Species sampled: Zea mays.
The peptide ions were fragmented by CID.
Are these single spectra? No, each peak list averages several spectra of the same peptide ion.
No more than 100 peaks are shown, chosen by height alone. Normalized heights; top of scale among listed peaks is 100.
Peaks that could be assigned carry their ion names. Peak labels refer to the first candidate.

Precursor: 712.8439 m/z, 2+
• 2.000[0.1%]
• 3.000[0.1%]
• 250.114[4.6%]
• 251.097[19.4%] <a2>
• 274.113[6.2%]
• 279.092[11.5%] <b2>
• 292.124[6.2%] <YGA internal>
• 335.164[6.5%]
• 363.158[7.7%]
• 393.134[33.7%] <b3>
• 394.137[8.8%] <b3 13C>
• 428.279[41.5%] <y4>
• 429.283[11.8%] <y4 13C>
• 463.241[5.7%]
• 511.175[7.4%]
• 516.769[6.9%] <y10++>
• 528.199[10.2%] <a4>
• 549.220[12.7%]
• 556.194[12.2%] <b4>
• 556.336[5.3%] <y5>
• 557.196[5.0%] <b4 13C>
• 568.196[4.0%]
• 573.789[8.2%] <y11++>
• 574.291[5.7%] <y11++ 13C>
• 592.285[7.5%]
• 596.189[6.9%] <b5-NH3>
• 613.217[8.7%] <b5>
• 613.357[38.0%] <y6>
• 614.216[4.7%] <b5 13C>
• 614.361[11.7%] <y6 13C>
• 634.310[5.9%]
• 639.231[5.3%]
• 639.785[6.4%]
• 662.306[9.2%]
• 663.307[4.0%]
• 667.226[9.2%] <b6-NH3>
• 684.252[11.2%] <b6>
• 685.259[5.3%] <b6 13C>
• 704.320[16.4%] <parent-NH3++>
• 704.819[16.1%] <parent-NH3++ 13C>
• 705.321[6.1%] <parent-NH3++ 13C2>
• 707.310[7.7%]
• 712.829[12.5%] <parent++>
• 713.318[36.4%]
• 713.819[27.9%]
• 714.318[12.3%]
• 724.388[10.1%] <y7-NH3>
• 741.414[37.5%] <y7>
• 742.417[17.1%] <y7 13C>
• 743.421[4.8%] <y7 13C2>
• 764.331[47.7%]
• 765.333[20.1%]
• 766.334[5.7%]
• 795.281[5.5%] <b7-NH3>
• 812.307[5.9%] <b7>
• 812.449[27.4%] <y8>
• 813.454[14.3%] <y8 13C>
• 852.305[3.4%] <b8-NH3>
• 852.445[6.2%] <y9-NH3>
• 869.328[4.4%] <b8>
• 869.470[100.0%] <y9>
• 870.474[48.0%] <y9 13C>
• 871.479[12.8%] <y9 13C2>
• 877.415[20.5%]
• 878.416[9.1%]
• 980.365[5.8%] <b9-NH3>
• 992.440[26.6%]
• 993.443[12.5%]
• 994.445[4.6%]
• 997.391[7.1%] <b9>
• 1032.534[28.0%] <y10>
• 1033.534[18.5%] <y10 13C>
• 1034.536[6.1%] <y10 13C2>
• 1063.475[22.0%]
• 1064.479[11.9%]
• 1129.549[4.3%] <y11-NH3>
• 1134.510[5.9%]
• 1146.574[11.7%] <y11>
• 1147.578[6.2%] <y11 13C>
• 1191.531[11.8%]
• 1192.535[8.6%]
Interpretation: DYNYGAQGQPIAK (confidence 99%)
Cleavages seen: 8 of 12